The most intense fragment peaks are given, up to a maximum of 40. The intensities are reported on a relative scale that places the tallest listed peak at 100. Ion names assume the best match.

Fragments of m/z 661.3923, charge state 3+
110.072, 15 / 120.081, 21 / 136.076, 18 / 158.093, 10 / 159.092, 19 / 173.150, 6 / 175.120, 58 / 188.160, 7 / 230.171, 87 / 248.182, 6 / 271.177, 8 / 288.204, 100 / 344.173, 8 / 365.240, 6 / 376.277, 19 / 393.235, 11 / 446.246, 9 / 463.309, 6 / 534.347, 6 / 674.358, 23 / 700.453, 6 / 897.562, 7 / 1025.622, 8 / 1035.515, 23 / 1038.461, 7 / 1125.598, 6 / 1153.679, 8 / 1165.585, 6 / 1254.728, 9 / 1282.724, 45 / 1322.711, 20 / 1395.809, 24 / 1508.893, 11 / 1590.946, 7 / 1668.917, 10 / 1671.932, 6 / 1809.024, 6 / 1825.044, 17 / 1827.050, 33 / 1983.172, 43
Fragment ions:
175.120: y1 +R
700.453: y5
393.235: b1 +[TMT6plex]-Y
897.562: b3 +FK[TMT6plex]
1025.622: b4 +Q
1153.679: b5 +Q
1282.724: b6 +E
1395.809: b7 +I
1508.893: b8 +I
158.093: y1-NH3
344.173: y2-NH3
365.240: a1
1254.728: a6
120.081: Imm-F
136.076: Imm-Y
159.092: Imm-W
230.171: cleaved tag
Peptide call: [TMT6plex]-YFK[TMT6plex]QQEIILWR
Match probability: 0.99
Alternatives: none
Chemical formula: C90[13C]8H150N20[15N]2O21
Mass error: -0.2 ppm
From protein: Vacuolar protein sorting-associated protein 26A (VPS26A, O75436)
Protein positions: 286-296
Species: Homo sapiens
Observed mass: 1981.155 Da
Order taken from the database: F2-K3, L9-W10

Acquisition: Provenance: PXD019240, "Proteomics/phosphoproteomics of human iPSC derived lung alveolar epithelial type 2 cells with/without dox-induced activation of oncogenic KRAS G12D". Species sampled: Homo sapiens. Recorded for this sample: strain: iPSC line with NKX2-1 GFP and SFTPC tdTomato reporters; material: iPSC-derived alveolar epithelial type 2 cells; genotype: doxycycline-inducible KRAS G12D in AAVS1; extract: whole proteome; tmt mix: doxycycline vs vehicle. The proteins underwent trypsin digestion. Instrument used: Q Exactive HF-X. Fragment peaks have been charge-reduced to 1+ wherever their charge could be determined.